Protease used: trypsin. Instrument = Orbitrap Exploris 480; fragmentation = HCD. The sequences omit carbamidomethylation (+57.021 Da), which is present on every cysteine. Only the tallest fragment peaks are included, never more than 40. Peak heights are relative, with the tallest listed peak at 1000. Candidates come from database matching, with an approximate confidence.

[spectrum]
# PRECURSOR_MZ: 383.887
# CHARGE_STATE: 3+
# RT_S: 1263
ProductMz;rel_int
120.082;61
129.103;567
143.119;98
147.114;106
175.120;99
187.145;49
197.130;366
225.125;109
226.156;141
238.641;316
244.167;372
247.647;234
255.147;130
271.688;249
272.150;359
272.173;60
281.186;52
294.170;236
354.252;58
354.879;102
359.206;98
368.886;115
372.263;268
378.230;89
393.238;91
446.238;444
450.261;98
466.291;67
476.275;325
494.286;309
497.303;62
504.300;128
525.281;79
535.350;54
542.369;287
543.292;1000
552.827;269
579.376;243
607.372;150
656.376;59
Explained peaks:
y1 +R	175.12
y2 +P	272.17
y3 +S	359.21
y4 +S	446.24
y5 +P	543.29
y5^2	272.15
y6 +L	656.38
b2 +RH	294.17
b3 +V	393.24
b4 +T	494.29
b4^2	247.65
b5 +L	607.37
y2-17	255.15
y5-18	525.28
b4-18	476.28
b4-18^2	238.64
a4	466.29
a5	579.38
Putative peptide: RHVTLPSSPR
Reliability: 0.99
Alternatives: -
Modifications: none
Monoisotopic mass: 1148.6414 Da
Share of listed intensity explained: 54%
Bonds covered: 8 of 9
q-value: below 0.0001
Observed mass: 1148.639 Da
Residues the ladder does not order: R1-H2